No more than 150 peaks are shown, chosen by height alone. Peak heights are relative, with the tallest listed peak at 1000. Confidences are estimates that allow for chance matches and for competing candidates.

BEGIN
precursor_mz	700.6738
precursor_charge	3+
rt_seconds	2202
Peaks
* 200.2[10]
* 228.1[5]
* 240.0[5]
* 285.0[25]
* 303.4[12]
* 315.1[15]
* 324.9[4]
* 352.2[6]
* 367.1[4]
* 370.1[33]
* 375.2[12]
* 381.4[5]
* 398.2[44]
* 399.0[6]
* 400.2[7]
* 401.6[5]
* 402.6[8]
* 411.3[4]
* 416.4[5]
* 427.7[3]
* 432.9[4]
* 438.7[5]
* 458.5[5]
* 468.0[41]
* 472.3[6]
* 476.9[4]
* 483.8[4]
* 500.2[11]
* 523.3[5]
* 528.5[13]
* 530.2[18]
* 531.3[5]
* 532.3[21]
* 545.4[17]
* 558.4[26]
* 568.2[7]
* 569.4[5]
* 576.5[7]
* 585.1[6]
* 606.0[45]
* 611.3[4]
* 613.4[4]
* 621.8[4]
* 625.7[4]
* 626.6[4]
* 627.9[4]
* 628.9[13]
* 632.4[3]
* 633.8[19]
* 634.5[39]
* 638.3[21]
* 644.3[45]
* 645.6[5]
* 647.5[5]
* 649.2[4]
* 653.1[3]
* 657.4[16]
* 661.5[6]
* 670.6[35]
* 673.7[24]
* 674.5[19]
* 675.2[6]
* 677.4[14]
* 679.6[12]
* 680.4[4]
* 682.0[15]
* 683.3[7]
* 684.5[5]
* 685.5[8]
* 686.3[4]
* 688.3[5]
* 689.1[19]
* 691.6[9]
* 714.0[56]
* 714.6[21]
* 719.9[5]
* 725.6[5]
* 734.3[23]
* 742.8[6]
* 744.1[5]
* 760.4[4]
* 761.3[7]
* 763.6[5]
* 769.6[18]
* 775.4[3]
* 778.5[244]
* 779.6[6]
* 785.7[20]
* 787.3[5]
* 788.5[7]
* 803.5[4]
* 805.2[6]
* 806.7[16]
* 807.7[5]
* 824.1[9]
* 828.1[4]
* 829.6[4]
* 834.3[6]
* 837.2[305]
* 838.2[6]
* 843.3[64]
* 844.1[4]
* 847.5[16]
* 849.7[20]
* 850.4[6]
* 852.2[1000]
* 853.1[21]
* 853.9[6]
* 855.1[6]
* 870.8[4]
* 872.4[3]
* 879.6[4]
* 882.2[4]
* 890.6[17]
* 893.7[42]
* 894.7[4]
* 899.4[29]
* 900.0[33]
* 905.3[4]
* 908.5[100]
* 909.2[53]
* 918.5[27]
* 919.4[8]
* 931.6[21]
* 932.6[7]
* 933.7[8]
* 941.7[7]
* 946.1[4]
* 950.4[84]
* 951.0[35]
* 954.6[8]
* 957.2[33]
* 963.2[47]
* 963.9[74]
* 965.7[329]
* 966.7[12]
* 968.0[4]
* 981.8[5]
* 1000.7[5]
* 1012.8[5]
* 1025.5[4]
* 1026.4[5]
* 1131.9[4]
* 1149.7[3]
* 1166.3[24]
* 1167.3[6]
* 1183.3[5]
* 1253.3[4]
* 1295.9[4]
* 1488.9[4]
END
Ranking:
- GLNIFESEFEKEM[Oxidation]QVQR: 99%
Calculated monoisotopic mass: 2098.9994 Da | Bond coverage: 8 of 16 | Protein match: Alanine--tRNA ligase (alaS, A0ABY6HCI4) | Residues: 412-428 | Taxon: Acetobacterium wieringae | Observed mass: 2099.000 Da | Order not shown by the fragments: G1-L2, E8-F9, K11-R17
Peak annotations: y7++ 468.0, y8++ 532.3, y10++ 670.6, y11++ 714.0, y12++ 778.5, y13++ 852.2, y14++ 908.5, y15++ 965.7, y15+++ 644.3, b4 398.2

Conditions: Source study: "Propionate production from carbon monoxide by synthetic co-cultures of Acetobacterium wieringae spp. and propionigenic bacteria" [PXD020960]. The study's record names Acetobacterium wieringae and Anaerotignum neopropionicum DSM 3847. The sample: strain: Acetobacterium wieringae strain JM + Anaerotignum neopropionicum DSM 3847; material: cell pellet; treatment: carbon monoxide with 20 mM acetate; medium: basal medium with 1 mM formate, 0.1 g/L yeast extract, 20 mM acetate, CO/N2/CO2 (50:30:20) headspace; time: day 4; extract: SDS lysate, in-gel trypsin digest; fraction: gel slice 1. Protease used: trypsin. Peptides were fragmented with CID and the spectra were recorded on LTQ Orbitrap. MS2 resolution: low (0.5 m/z tolerance).